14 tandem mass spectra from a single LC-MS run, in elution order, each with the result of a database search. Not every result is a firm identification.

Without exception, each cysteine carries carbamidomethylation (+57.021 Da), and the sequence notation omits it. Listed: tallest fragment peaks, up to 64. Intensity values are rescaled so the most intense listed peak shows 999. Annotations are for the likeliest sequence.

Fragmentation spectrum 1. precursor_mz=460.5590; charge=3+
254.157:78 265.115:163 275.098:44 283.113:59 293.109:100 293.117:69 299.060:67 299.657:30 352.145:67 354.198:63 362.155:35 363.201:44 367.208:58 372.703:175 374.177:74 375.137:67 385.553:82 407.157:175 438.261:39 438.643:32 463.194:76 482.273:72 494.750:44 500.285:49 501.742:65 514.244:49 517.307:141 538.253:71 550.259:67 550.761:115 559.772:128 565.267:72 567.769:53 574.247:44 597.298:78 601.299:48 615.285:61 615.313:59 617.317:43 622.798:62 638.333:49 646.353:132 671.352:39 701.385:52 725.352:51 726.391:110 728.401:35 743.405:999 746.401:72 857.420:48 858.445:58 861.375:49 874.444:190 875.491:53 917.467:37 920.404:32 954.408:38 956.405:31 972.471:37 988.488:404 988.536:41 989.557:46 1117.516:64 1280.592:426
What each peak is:
m/z 743.405: y6
m/z 1280.592: y10
m/z 988.488: y8
m/z 874.444: y7
m/z 407.157: internal YEN
m/z 517.307: y4
m/z 646.353: y5
m/z 559.772: b9^2
m/z 550.761: b9-H2O^2
m/z 597.298: internal PERVD
m/z 482.273: internal PERV
m/z 550.259: y9-H2O^2
m/z 514.244: internal MPER
m/z 500.285: y4-NH3
m/z 857.420: y7-NH3
m/z 363.201: y6-H2O^2
m/z 494.750: y8^2
Proposed sequence: VYENMPERVDK
Assignment confidence: 99%
Calculated mass: 1378.6551 Da; Intensity explained: 53%; Bond coverage: 7 of 10; Neutral mass: 1378.655 Da

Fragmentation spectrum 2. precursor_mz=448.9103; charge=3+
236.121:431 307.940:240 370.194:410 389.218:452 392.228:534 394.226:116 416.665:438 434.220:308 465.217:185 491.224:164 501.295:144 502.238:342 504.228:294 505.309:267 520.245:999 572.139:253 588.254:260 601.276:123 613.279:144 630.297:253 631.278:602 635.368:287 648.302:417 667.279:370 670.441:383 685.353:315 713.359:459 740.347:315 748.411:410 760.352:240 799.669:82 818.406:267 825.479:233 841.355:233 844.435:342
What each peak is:
m/z 520.245: y5
m/z 631.278: y6-NH3
m/z 648.302: y6
m/z 370.194: b3-H2O
m/z 502.238: y5-H2O
m/z 844.435: y8
m/z 630.297: y6-H2O
m/z 825.479: b7
m/z 501.295: b4
Proposed sequence: HIHLPVQSGSNR
Assignment confidence: 90%
Calculated mass: 1343.7058 Da; Intensity explained: 33%; Bond coverage: 3 of 11; Neutral mass: 1343.709 Da

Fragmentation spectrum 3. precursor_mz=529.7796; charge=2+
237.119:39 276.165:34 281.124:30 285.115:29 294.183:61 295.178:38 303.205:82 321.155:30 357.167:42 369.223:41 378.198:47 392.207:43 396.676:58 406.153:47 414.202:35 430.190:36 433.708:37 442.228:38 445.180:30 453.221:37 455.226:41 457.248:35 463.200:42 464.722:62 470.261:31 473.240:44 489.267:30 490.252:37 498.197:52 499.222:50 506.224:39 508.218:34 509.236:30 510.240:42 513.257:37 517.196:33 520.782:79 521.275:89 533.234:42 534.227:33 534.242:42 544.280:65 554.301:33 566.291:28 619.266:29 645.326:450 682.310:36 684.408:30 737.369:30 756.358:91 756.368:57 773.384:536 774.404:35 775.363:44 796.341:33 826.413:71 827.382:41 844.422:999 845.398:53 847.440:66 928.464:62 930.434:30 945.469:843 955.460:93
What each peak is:
m/z 844.422: y7
m/z 945.469: y8
m/z 773.384: y6
m/z 645.326: y5
m/z 756.358: y6-NH3
m/z 521.275: p-NH3^2
m/z 520.782: p-H2O^2
m/z 826.413: y7-H2O
m/z 544.280: y4
m/z 464.722: y8-NH3^2
m/z 294.183: y2
m/z 499.222: internal TSYF
m/z 473.240: y8^2
m/z 414.202: y7-NH3^2
m/z 457.248: y3
Proposed sequence: LTAQTSYFK
Assignment confidence: 99%
Calculated mass: 1057.5444 Da; Intensity explained: 64%; Bond coverage: 7 of 8; Neutral mass: 1057.545 Da

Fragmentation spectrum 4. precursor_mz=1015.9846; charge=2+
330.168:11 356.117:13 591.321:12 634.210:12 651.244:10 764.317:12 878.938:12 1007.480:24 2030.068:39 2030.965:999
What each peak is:
m/z 2030.965: p
m/z 1007.480: p-NH3^2
m/z 634.210: b6-NH3
m/z 764.317: b7
m/z 651.244: b6
Proposed sequence: YNSNGDLVETGKYSQDLK
Assignment confidence: 60%
Neutral mass: 2029.955 Da

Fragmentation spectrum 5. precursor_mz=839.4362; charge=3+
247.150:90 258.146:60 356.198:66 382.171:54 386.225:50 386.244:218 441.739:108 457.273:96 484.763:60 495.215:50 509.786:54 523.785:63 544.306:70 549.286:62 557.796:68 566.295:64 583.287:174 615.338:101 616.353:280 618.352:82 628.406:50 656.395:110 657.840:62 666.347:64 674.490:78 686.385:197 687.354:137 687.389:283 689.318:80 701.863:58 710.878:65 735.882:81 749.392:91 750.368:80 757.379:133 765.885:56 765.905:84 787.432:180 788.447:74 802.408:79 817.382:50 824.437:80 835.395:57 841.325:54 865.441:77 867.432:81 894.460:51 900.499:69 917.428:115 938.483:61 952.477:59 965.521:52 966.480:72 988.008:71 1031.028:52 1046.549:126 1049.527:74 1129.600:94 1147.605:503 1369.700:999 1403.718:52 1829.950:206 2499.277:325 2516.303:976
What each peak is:
m/z 1369.700: y15
m/z 2516.303: p
m/z 1147.605: b10
m/z 386.244: y4
m/z 686.385: y8
m/z 787.432: y9
m/z 583.287: internal PSAQAQ
m/z 757.379: b14-NH3^2
m/z 1046.549: b9
m/z 656.395: b6
m/z 441.739: b8-NH3^2
m/z 615.338: y7
m/z 457.273: y5
m/z 1129.600: b10-H2O
m/z 735.882: y16^2
m/z 865.441: b16^2
m/z 544.306: y6
m/z 557.796: y12^2
m/z 666.347: b12^2
m/z 523.785: b9^2
m/z 549.286: y12-NH3^2
m/z 657.840: b12-NH3^2
m/z 484.763: y11-H2O^2
m/z 701.863: b13^2
m/z 765.885: b14^2
m/z 628.406: a6
Proposed sequence: IVKSDIENFTPSAQAQTAASAPAAK
Assignment confidence: 99%
Calculated mass: 2515.2918 Da; Intensity explained: 58%; Bond coverage: 12 of 24; Neutral mass: 2515.287 Da

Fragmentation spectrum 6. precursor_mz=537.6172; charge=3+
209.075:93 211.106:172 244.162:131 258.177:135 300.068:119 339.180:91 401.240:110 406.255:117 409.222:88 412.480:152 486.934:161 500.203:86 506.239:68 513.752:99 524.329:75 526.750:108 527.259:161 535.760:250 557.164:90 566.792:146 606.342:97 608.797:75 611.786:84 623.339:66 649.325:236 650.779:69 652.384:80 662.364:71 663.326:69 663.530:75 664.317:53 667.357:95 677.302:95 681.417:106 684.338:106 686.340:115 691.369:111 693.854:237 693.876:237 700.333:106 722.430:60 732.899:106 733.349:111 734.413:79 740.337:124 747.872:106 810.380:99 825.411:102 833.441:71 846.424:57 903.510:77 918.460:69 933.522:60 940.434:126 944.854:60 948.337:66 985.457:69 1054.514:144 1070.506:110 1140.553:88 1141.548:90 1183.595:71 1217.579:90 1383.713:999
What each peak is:
m/z 1383.713: y13
m/z 535.760: y10^2
m/z 211.106: b2-NH3
m/z 244.162: y2
m/z 733.349: y7
m/z 401.240: internal SILS
m/z 1070.506: y10
m/z 526.750: y10-H2O^2
m/z 684.338: b13^2
m/z 747.872: y14-NH3^2
m/z 409.222: internal SHLA
m/z 1183.595: y11
m/z 846.424: y8
Proposed sequence: VQSILSHLATSDDPK
Assignment confidence: 90%
Calculated mass: 1609.8312 Da; Intensity explained: 32%; Bond coverage: 6 of 14; Neutral mass: 1609.830 Da

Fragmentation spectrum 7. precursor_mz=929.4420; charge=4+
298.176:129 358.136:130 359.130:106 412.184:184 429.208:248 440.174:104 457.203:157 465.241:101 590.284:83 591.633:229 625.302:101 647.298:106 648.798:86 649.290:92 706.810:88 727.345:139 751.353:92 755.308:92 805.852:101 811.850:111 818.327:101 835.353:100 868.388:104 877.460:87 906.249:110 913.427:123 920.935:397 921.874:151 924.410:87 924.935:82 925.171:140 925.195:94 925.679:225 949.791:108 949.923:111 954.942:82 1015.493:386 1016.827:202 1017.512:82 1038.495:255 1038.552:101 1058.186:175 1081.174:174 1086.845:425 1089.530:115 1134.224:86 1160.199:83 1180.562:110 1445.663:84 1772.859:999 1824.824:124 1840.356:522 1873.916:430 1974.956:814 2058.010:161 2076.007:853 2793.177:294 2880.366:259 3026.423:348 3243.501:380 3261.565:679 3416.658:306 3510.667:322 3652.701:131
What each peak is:
m/z 1772.859: y16
m/z 2076.007: y19
m/z 1974.956: y18
m/z 1873.916: y17
m/z 1086.845: y29^3
m/z 3026.423: y27-NH3
m/z 3510.667: y32-H2O
m/z 2880.366: y26
m/z 1038.495: y19^2
m/z 429.208: a5
m/z 591.633: y16^3
m/z 412.184: internal DAQP
m/z 2058.010: y19-H2O
m/z 457.203: b5
m/z 925.171: p-NH3^4
m/z 358.136: b4
m/z 1824.824: b17-NH3
m/z 811.850: b15-NH3^2
m/z 1180.562: y22^2
m/z 440.174: b5-NH3
m/z 625.302: y17^3
m/z 818.327: b8-NH3
m/z 835.353: b8
m/z 755.308: b14-NH3^2
m/z 706.810: b13^2
m/z 924.935: p-H2O^4
Proposed sequence: DANGVSQYYDKNGNLTTTPLNGVDYHYVGDAQPK
Assignment confidence: 90%
Calculated mass: 3713.7234 Da; Intensity explained: 52%; Bond coverage: 9 of 33; Neutral mass: 3713.739 Da

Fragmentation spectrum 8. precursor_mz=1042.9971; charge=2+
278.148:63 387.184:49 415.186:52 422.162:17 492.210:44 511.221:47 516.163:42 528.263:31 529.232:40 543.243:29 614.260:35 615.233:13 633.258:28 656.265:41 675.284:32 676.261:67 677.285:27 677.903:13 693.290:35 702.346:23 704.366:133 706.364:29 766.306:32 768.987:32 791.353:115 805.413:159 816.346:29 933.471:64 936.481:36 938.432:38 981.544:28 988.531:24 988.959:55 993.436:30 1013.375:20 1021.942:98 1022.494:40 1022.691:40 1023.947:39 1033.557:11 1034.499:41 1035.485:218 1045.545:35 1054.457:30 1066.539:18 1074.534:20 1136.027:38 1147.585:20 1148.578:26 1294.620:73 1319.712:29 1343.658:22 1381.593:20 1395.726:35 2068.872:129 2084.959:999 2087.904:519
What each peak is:
m/z 805.413: y7
m/z 704.366: y6
m/z 791.353: b7
m/z 1294.620: y11
m/z 933.471: y8
m/z 415.186: b4
m/z 511.221: b5-H2O
m/z 1034.499: p-NH3^2
m/z 529.232: b5
m/z 938.432: b8
m/z 1147.585: y10
Proposed sequence: IEDGNYVFDVQTPSEIMK
Assignment confidence: 90%
Calculated mass: 2083.9772 Da; Intensity explained: 19%; Bond coverage: 7 of 17; Neutral mass: 2083.980 Da

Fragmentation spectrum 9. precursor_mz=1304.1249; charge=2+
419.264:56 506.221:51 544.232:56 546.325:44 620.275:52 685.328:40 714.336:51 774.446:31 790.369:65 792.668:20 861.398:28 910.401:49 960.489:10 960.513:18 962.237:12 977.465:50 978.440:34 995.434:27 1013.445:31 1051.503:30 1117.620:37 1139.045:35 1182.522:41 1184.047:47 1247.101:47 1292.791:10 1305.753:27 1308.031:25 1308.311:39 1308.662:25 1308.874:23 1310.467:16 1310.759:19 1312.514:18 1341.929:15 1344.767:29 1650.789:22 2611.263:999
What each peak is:
m/z 790.369: b7
m/z 620.275: b5
m/z 506.221: b4
m/z 546.325: y5
m/z 774.446: y7
m/z 1051.503: y20^2
m/z 861.398: b8
m/z 960.489: y9
Proposed sequence: DKFDNGLADTNDLVEADVEQLSAK
Assignment confidence: 90%
Calculated mass: 2606.2348 Da; Intensity explained: 14%; Bond coverage: 7 of 23; Neutral mass: 2606.235 Da

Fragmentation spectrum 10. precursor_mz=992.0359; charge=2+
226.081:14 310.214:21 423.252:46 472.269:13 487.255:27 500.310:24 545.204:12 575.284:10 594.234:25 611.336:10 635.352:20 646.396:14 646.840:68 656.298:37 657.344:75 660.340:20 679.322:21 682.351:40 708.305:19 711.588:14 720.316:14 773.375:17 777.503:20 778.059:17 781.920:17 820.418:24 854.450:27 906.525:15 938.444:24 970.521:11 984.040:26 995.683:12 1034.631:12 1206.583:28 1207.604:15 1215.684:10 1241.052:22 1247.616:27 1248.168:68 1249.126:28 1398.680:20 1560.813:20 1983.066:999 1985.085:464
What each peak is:
m/z 1983.066: p
m/z 657.344: b6
m/z 423.252: y3
m/z 1206.583: b10
m/z 820.418: b7
m/z 310.214: b3-H2O
m/z 660.340: b11^2
m/z 1560.813: b13
m/z 906.525: y7
m/z 1034.631: y8
Proposed sequence: LLTAEEYEKEIQLYLK
Assignment confidence: 90%
Calculated mass: 1982.0612 Da; Intensity explained: 51%; Bond coverage: 7 of 15; Neutral mass: 1982.057 Da

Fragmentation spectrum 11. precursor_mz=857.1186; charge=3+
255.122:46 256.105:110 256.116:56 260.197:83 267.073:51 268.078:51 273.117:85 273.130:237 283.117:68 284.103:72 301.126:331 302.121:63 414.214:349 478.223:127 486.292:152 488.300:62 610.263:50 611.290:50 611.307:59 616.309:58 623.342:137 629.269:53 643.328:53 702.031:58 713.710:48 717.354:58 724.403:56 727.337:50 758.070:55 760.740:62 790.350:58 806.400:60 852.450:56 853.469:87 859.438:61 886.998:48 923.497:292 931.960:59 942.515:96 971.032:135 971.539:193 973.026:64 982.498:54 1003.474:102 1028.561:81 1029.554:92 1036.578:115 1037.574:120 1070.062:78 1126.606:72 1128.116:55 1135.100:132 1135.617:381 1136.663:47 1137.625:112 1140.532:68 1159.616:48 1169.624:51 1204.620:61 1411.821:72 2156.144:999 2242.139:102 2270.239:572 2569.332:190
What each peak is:
m/z 2156.144: y20
m/z 414.214: b3
m/z 301.126: b2
m/z 923.497: y8
m/z 273.130: a2
m/z 971.539: y18^2 iso1
m/z 2569.332: p
m/z 486.292: y4
m/z 623.342: y5
m/z 971.032: y18^2
m/z 1135.100: y21^2
m/z 1037.574: y9 iso1
m/z 1036.578: y9
m/z 942.515: y17^2
m/z 260.197: y2
m/z 1070.062: y20-NH3^2
m/z 284.103: b2-NH3
m/z 1126.606: y21-NH3^2
m/z 1411.821: y12
m/z 1140.532: b11-H2O
m/z 283.117: b2-H2O
m/z 852.450: y7
m/z 724.403: y6
m/z 611.290: b5-H2O
Proposed sequence: NWITNGNTASVYLVIAQTHPELK
Assignment confidence: 99%
Calculated mass: 2568.3336 Da; Intensity explained: 55%; Bond coverage: 12 of 22; Neutral mass: 2568.334 Da

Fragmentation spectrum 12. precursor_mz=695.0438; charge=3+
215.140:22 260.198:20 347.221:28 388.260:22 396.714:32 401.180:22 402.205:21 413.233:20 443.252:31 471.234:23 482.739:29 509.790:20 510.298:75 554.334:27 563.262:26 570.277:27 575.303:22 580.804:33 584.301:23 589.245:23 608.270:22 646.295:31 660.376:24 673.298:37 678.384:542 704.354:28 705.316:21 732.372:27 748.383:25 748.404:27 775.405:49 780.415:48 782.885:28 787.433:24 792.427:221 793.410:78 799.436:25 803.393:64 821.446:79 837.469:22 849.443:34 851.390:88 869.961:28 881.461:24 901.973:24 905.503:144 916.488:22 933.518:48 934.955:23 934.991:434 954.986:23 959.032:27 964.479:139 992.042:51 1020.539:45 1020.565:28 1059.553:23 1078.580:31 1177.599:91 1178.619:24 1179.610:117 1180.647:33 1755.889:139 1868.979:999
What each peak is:
m/z 1868.979: y16
m/z 678.384: y6
m/z 934.991: y16^2
m/z 792.427: y7
m/z 905.503: y8
m/z 1755.889: y15
m/z 510.298: y4
m/z 775.405: y7-NH3
m/z 1020.539: y9
m/z 580.804: b10-H2O^2
m/z 396.714: y7^2
m/z 443.252: b4
m/z 748.383: y13-NH3^2
m/z 660.376: y6-H2O
m/z 1178.619: b10
m/z 584.301: y10^2
m/z 215.140: b2
m/z 575.303: y10-H2O^2
m/z 608.270: internal PFTFD
m/z 260.198: y2
Proposed sequence: TILDKPFTFDINPAYSLK
Assignment confidence: 99%
Calculated mass: 2082.1037 Da; Intensity explained: 64%; Bond coverage: 10 of 17; Neutral mass: 2082.110 Da

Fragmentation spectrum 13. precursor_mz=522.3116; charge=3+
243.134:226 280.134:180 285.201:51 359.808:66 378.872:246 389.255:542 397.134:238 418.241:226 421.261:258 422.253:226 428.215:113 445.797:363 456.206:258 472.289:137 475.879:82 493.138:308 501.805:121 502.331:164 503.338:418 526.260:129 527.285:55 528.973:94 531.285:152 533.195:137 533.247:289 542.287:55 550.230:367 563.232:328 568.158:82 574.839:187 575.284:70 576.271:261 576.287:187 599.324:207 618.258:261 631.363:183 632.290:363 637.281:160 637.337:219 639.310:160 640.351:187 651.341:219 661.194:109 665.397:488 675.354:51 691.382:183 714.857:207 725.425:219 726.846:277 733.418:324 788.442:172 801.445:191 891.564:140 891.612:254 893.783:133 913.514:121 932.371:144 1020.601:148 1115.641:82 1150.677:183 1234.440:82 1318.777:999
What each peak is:
m/z 1318.777: y12
m/z 389.255: y4
m/z 665.397: y6
m/z 733.418: y13^2
m/z 574.839: y10^2
m/z 502.331: y5
m/z 891.564: y8
m/z 501.805: y9-NH3^2
m/z 428.215: internal GIEQ
Proposed sequence: VFGIEQLIYLGGKK
Assignment confidence: 99%
Calculated mass: 1563.9025 Da; Intensity explained: 24%; Bond coverage: 7 of 13; Neutral mass: 1563.913 Da

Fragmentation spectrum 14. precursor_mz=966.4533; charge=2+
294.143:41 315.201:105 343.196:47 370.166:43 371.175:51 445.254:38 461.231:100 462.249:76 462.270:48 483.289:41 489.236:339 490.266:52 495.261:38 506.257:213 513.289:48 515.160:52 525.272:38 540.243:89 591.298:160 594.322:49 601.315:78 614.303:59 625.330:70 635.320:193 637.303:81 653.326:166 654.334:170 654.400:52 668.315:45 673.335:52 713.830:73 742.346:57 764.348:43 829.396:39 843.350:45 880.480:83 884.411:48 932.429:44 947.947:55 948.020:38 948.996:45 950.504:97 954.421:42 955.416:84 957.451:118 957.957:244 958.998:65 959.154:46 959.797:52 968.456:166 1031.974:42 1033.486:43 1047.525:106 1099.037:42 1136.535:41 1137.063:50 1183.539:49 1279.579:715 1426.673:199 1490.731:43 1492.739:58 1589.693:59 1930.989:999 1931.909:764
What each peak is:
m/z 1931.909: p
m/z 1279.579: y11
m/z 489.236: b4-NH3
m/z 957.957: p-NH3^2
m/z 506.257: b4
m/z 1426.673: y12
m/z 635.320: b5-H2O
m/z 653.326: b5
m/z 957.451: p-H2O^2
m/z 315.201: a3
m/z 713.830: y12^2
m/z 625.330: a5
m/z 1589.693: y13
m/z 742.346: y6
m/z 343.196: b3
m/z 954.421: y8
m/z 525.272: internal TIYF
Proposed sequence: QTIYFPDLPDEFDGFK
Assignment confidence: 90%
Calculated mass: 1930.8989 Da; Intensity explained: 47%; Bond coverage: 5 of 15; Neutral mass: 1930.892 Da

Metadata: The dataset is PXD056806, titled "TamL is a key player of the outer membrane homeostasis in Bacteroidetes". Origin (species): Flavobacterium johnsoniae. The sample: medium: CYE medium. The digest was prepared with trypsin. Which instrument? timsTOF Pro.